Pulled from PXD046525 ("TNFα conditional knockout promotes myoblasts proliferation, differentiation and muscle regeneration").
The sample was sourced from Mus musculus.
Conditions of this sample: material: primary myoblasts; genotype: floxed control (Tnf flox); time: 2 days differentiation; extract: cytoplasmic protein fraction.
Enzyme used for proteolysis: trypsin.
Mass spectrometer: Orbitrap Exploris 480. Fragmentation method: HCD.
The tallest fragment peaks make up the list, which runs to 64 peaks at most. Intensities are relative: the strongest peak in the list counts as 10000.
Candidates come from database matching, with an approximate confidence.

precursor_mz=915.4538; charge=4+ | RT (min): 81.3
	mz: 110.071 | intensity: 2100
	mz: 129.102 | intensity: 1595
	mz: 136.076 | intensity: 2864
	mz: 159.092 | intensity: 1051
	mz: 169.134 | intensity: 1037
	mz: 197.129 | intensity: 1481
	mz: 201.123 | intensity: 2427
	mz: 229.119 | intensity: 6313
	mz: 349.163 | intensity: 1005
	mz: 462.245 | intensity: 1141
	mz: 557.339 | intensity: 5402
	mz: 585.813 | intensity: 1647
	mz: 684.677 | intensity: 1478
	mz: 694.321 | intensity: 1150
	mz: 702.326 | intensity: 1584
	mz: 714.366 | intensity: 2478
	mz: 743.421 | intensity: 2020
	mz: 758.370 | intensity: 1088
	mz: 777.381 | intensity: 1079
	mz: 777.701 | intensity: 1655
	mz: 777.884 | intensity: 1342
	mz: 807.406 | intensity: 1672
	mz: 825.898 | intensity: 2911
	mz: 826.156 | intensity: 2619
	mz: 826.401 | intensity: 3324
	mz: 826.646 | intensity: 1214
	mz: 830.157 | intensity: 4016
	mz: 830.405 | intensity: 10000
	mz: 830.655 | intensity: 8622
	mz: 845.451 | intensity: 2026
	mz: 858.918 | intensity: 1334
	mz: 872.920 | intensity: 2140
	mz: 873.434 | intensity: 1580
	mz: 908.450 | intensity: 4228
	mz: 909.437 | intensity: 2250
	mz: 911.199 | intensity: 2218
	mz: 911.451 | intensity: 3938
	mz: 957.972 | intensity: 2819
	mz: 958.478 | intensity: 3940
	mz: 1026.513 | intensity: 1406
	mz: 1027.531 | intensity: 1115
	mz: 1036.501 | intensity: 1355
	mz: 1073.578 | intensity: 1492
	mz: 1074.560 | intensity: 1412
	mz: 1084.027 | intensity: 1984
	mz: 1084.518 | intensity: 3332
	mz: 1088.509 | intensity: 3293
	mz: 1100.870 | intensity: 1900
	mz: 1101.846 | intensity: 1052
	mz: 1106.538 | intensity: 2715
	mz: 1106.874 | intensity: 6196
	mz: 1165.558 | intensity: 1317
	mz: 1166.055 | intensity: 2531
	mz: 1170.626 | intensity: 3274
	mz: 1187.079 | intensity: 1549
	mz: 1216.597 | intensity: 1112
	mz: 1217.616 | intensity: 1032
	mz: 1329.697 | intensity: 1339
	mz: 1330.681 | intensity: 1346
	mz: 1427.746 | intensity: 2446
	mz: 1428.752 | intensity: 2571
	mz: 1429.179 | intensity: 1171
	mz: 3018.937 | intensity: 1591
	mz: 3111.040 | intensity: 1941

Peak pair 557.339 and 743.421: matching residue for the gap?
For a gap of 186.082, the match is tryptophan (W), with residue mass 186.079.

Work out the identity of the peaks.
- imm. H, 110.071
- imm. Y, 136.076
- imm. W, 159.092
- a_2, 201.123
- b_2, 229.119
- PNH internal, 349.163
- IPNH internal, 462.245
- y_5, 557.339
- y_17³⁺, 684.677
- y_12²⁺, 714.366
- y_6, 743.421
- y_19³⁺, 777.381
- y_13²⁺, 807.406
- y_27⁴⁺, 830.157
- y_27⁴⁺ 13C, 830.405
- y_27⁴⁺ 13C2, 830.655
- b_14²⁺, 872.920
- b_8-NH3, 873.434
- y_15²⁺, 908.450
- p-NH3⁴⁺, 911.199
- p-NH3⁴⁺ 13C, 911.451
- b_16²⁺, 957.972
- b_16²⁺ 13C, 958.478
- y_17²⁺, 1026.513
- b_9-NH3, 1036.501
- y_9, 1073.578
- y_18²⁺, 1084.027
- y_27³⁺, 1106.538
- y_27³⁺ 13C, 1106.874
- y_19²⁺, 1165.558
- y_19²⁺ 13C, 1166.055
- b_10, 1216.597
- b_11, 1329.697
- y_11, 1330.681
- y_12, 1427.746
- y_12 13C, 1428.752

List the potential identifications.
DLIPNHLSYYIYN[+0.9840]HVAMWPEQSDKWPVSVR
Confidence: fairly high, 90%